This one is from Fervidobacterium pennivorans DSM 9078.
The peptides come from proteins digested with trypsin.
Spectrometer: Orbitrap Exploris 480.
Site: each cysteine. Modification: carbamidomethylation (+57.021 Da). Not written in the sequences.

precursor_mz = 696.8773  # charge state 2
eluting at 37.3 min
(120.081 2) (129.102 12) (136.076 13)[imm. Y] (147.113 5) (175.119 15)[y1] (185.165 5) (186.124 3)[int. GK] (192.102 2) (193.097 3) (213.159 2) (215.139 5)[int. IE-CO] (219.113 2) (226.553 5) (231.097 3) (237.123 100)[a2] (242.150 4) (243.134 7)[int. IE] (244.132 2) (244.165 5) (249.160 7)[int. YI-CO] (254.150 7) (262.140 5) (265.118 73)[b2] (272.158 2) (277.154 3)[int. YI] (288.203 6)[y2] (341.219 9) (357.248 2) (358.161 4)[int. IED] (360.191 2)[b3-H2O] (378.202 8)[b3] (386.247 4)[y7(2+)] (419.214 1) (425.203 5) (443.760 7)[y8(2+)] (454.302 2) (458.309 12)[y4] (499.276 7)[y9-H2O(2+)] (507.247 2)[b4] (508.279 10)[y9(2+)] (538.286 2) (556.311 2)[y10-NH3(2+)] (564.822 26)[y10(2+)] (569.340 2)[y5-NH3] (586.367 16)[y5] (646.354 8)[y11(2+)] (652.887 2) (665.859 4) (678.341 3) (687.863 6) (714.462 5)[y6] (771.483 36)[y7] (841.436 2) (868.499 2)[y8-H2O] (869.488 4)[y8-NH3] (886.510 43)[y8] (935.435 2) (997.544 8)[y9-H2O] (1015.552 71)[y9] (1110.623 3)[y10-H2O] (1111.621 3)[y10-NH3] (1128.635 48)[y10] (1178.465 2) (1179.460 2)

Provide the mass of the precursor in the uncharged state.
A neutral mass of 1391.740 Da follows from (m/z − 1.00728) × 2.

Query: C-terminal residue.
Arginine, R.

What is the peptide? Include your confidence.
* TYIEDGKQGILR - very high, 99%

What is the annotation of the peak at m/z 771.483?
Ion: y7. m/z: 771.483. Corresponds to the last 7 residues (GKQGILR), charge 1+.

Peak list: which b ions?
b2, b3 and b4.

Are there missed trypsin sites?
The peptide has 1, after K7.

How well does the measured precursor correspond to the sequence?
theoretical_mz=696.8777; error=-0.6 ppm.